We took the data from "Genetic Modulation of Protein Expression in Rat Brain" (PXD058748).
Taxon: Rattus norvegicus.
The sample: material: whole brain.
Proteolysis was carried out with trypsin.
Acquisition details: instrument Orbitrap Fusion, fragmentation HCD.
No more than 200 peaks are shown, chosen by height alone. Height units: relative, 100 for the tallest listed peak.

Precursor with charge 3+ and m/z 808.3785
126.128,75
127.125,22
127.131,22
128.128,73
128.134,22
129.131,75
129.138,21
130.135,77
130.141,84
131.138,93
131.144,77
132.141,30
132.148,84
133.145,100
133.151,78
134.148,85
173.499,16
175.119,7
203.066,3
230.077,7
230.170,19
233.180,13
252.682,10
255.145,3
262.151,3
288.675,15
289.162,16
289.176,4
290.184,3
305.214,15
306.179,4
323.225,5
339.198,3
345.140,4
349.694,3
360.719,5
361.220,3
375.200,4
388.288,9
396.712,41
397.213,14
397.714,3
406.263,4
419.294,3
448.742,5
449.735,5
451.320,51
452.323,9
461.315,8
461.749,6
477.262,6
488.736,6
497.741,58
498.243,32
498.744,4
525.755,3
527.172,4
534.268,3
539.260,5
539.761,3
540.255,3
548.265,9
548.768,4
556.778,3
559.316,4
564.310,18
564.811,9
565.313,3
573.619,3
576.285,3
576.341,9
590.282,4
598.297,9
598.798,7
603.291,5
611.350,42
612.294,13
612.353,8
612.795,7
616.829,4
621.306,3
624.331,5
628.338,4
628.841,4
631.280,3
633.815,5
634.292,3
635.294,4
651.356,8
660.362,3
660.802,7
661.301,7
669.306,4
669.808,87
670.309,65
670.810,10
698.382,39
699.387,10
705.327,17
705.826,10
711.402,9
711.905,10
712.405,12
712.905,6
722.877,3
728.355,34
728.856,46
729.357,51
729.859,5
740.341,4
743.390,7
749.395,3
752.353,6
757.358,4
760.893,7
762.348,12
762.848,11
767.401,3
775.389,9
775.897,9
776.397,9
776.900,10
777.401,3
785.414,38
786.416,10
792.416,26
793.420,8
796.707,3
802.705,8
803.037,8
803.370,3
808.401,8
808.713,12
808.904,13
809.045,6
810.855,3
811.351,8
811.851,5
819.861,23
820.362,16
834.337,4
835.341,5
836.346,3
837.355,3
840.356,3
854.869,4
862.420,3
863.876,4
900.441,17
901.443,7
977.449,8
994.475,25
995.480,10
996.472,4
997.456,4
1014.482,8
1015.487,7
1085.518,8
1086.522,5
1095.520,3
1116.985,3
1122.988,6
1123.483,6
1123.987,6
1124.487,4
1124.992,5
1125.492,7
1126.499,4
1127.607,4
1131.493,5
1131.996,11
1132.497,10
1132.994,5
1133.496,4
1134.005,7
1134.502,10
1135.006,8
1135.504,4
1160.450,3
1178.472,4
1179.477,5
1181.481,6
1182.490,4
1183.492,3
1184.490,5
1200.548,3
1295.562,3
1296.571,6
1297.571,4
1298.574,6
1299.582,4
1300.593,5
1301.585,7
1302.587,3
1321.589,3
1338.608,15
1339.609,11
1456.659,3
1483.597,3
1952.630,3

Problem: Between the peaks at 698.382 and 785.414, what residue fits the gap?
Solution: The spacing comes out at 87.032. That corresponds to serine (S), residue mass 87.032.

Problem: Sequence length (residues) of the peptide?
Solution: 16 amino acid residues.

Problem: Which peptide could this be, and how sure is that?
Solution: [TMTpro]-RDTDSDTQDANDSSC[Carbamidomethyl]K[TMTpro] - 99%

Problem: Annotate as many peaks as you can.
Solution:
133.15	tag reporter
131.14	tag reporter
669.81	b9(2+)
134.15	tag reporter
130.14	tag reporter
132.15	tag reporter
133.15	tag reporter
130.14	tag reporter
131.14	tag reporter
129.13	tag reporter
126.13	tag reporter
128.13	tag reporter
670.31	b9(2+) iso1
497.74	b6(2+)
451.32	y1
611.35	y2
396.71	b4(2+)
698.38	y3
785.41	y4
498.24	b6(2+) iso1
132.14	tag reporter
792.42	b4
994.48	b6
819.86	b12(2+)
127.13	tag reporter
128.13	tag reporter
127.13	tag reporter
129.14	tag reporter
705.33	b10(2+)
900.44	y5
820.36	b12(2+) iso1
288.68	b2(2+)
305.21	intact tag
1338.61	b9
397.21	b4(2+) iso1
612.29	b8(2+)
762.35	b11(2+)
1339.61	b9 iso1
762.85	b11(2+) iso1
786.42	y4 iso1
670.81	b9(2+) iso2
705.83	b10(2+) iso1
699.39	y3 iso1
995.48	b6 iso1
776.40	b4-NH3 iso1
775.39	b4-NH3
576.34	b2
452.32	y1 iso1
548.27	b7(2+)
811.35	b12-NH3(2+)
612.35	y2 iso1
803.04	precursor-NH3(3+) iso1
1014.48	y6
977.45	b6-NH3
793.42	b4 iso1
802.71	precursor-NH3(3+)
1085.52	y7
461.32	b1
901.44	y5 iso1
1015.49	y6 iso1
661.30	b9-NH3(2+)
230.08	int. ND
612.80	b8(2+) iso1
660.80	b9-H2O(2+)
488.74	b6-H2O(2+)
539.26	b7-H2O(2+)
1086.52	y7 iso1
603.29	b8-H2O(2+)
811.85	b12-NH3(2+) iso1
289.18	b2(2+) iso1
306.18	y2(2+)
854.87	b13-NH3(2+)
498.74	b6(2+) iso2
559.32	b2-NH3
345.14	int. DTQ
548.77	b7(2+) iso1
997.46	y6-NH3
777.40	b4-NH3 iso2
1095.52	b7
397.71	b4(2+) iso2
539.76	b7-H2O(2+) iso1
203.07	int. DS
862.42	b5-NH3
1200.55	y8
339.20	b3(2+)
810.86	b12-H2O(2+)
660.36	b3-NH3
803.37	precursor-NH3(3+) iso2
767.40	y4-H2O
1321.59	b9-NH3
349.69	y3(2+)

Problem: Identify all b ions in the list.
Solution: b1, b2, b3, b4, b6, b7, b8, b9, b10, b11 and b12.

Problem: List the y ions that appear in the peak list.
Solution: y1, y2, y3, y4, y5, y6, y7 and y8.

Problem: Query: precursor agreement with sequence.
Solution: The deviation from the calculated m/z of 808.3794 is -1.1 ppm.